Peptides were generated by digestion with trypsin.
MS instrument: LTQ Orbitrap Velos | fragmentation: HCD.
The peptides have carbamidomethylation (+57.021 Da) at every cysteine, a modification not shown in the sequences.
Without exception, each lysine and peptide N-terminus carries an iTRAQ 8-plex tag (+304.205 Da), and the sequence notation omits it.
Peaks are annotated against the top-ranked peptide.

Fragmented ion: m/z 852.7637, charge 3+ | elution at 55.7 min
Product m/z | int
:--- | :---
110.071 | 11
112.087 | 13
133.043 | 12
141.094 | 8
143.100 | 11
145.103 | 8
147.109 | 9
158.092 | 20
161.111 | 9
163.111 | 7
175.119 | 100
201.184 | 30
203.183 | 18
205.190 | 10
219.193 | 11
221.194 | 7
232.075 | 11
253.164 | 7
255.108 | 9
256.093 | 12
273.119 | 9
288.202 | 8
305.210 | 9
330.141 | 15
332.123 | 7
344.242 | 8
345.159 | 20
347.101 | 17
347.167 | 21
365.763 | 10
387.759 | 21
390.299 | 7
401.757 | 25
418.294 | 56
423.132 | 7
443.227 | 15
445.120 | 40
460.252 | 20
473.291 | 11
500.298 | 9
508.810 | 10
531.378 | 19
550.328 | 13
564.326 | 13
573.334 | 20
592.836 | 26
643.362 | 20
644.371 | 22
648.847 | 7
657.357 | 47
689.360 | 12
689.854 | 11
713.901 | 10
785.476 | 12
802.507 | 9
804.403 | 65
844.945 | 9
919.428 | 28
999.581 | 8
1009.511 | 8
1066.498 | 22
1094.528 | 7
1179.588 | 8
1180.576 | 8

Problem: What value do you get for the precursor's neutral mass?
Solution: Neutral mass = 3 × (m/z − 1.00728) = 2555.269 Da.

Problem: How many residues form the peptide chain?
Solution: 19 residues in total.

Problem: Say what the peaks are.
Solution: 175.12 is y_1 +R, 347.17 is y_3 +GD, 460.25 is y_4 +L, 573.33 is y_5 +L, 644.37 is y_6 +A, 804.40 is y_7 +C, 919.43 is y_8 +D, 1066.50 is y_9 +F, 1179.59 is y_10 +L, 418.29 is b_1 +L, 531.38 is b_2 +L, 344.24 is b_3^2 +R, 802.51 is b_4 +D, 401.76 is b_4^2, 689.36 is b_9^2, 158.09 is y_1-17, 273.12 is y_2-17, 330.14 is y_3-17, 443.23 is y_4-17, 785.48 is b_4-17, 999.58 is b_6-64, 390.30 is a_1, 232.08 is internal CA, 345.16 is internal CAL, 347.10 is internal DCA, 423.13 is internal FDC, 112.09 is immonium R-17, 133.04 is immonium C(cam), 305.21 is whole tag, 689.85 is b_9^2 M+1, 1180.58 is y_10 M+1

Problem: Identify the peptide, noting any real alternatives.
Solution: LLRDM[Oxidation]NQGELFDCALLGDR, very strong, 99%